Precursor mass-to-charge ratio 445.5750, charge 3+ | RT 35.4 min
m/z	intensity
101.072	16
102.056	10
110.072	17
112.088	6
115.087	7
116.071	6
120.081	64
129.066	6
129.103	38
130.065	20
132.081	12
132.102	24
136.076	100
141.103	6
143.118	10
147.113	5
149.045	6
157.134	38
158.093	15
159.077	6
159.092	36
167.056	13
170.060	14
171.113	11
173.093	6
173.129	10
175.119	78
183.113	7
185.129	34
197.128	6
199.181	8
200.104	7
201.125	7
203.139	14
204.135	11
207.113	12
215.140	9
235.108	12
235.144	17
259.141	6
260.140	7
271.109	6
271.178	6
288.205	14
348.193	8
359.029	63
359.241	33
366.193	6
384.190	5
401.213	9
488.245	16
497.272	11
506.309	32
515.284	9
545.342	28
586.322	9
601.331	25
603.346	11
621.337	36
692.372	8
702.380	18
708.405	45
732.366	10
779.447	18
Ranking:
  KLGESAQDFALR (probable)
  KIGESAQDFALR (unlikely)
Mass alone cannot separate the I and L versions.
Mods: none | Elemental formula: C58H95N17O19 | Error: +3.1 ppm | Bond coverage: 7 of 11 | Observed mass: 1333.703 Da | Order not shown by the fragments: K1-S5
What each peak is, taking the likeliest candidate: imm Q = 101.072, imm E = 102.056, imm R-NH3 = 112.088, imm F = 120.081, b3-H2O 2+ = 141.103, y1-NH3 = 158.093, y1 = 175.119, y2-NH3 = 271.178, y2 = 288.205, y3 = 359.241, y6-H2O 2+ = 366.193, b5-H2O = 497.272, y4 = 506.309, b5 = 515.284, b6 = 586.322, y5 = 621.337, y6-NH3 = 732.366

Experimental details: The origin of the sample is Streptomyces peucetius subsp. caesius. Proteolytic enzyme: trypsin. Fragmentation was carried out by HCD, with Q Exactive HF as the instrument.